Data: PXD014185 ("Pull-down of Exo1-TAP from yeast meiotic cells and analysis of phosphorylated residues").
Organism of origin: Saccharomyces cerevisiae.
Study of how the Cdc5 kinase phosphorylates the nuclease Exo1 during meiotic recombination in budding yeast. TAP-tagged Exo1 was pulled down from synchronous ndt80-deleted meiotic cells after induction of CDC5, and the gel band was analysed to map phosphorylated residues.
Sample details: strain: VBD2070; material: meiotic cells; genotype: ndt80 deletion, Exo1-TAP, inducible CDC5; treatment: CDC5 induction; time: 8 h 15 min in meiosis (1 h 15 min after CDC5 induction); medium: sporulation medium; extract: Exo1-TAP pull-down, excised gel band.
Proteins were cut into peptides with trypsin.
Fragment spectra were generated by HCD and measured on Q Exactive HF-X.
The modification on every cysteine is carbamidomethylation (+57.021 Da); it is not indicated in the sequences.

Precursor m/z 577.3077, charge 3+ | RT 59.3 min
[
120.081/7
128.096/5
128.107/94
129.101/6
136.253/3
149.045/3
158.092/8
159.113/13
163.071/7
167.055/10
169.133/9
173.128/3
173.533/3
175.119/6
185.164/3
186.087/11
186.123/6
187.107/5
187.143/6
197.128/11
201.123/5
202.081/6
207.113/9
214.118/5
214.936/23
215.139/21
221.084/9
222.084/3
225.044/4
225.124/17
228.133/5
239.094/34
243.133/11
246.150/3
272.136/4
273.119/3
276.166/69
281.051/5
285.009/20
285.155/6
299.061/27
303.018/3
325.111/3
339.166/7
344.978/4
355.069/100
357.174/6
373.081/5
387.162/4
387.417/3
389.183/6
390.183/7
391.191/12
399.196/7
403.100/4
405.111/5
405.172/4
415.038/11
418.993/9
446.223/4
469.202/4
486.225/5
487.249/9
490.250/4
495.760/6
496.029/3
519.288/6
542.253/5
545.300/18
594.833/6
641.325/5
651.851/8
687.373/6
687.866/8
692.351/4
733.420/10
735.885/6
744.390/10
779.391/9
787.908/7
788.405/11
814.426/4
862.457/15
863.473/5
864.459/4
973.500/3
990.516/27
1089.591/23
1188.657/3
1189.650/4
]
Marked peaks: y1 = 175.119 | y2 = 276.166 | y3 = 391.191 | y4 = 519.288 | y6 = 733.420 | y7 = 862.457 | y8 = 990.516 | y8^2 = 495.760 | y9 = 1089.591 | y9^2 = 545.300 | y10 = 1188.657 | y10^2 = 594.833 | y11^2 = 651.851 | y12^2 = 687.373 | y13^2 = 744.390 | y14^2 = 787.908 | b2 = 243.133 | b3 = 357.174 | b5 = 542.253 | b6 = 641.325 | y1-NH3 = 158.092 | y8-NH3 = 973.500 | y8-NH3^2 = 487.249 | y13-NH3^2 = 735.885 | y14-NH3^2 = 779.391 | b2-H2O = 225.124 | b3-H2O = 339.166 | a1 = 128.107 | a2 = 215.139 | int. NA = 186.087 | int. NV-CO = 186.123 | int. SN = 202.081 | int. NV = 214.118 | int. VQ = 228.133 | int. SNA = 273.119 | int. ANV = 285.155 | int. SNAN = 387.162 | int. NANV = 399.196 | y14^2 13C = 788.405 | y10 13C = 1189.650
Candidate: [Acetyl]-LSNANVVQETLKDTR, probability 90%
Mods: acetylation on the N-terminus
Formula: C72H124N22O27
Theoretical neutral mass: 1728.9006 Da
Mass error: +0.4 ppm
Matched intensity: 53%
Bonds covered: 13 of 14
Source protein: Exodeoxyribonuclease 1 (EXO1, P39875)
Precursor neutral mass: 1728.901 Da
Order not fixed by the main ion series: T10-L11